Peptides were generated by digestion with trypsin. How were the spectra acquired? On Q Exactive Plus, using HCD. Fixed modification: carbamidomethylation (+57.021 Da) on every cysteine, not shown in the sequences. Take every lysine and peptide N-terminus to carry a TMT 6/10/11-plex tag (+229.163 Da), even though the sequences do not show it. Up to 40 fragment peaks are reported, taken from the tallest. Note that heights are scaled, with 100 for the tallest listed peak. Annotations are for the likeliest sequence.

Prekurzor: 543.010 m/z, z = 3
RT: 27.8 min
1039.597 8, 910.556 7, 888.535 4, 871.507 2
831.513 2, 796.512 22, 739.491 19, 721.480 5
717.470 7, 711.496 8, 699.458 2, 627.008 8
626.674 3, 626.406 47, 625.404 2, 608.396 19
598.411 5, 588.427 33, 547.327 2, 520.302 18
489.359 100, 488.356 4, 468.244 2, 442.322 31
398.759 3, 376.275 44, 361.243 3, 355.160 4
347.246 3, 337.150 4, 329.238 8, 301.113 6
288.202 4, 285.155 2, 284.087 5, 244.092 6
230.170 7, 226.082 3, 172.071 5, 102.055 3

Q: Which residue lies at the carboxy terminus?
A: K, that is, lysine.

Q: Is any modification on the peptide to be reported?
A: No modifications to list.

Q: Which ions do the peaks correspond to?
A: 376.275 y(1), 489.359 y(2), 588.427 y(3), 717.470 y(4), 831.513 y(5), 888.535 y(6), 329.238 b(1), 442.322 b(2), 626.406 b(4), 739.491 b(5), 796.512 b(6), 910.556 b(7), 1039.597 b(8), 699.458 y(4)-H2O, 871.507 y(6)-NH3, 608.396 b(4)-H2O, 721.480 b(5)-H2O, 598.411 a(4), 711.496 a(5), 172.071 internal GN, 226.082 internal NE-H2O, 244.092 internal NE, 285.155 internal IGN, 301.113 internal GNE, 102.055 imm(E), 230.170 whole tag

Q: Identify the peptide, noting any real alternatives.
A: VLPSIGNEVLK
P(correct): 0.99

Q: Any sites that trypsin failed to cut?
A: No missed cleavages.

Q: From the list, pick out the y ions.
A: y1, y2, y3, y4, y5 and y6.

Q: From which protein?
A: Prohibitin (CTHT_0063420, G0SEE1, Chaetomium thermophilum), residues 118 to 128.

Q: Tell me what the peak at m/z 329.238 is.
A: The ion b(1) accounts for m/z 329.238: the first residue (V), charge 1+.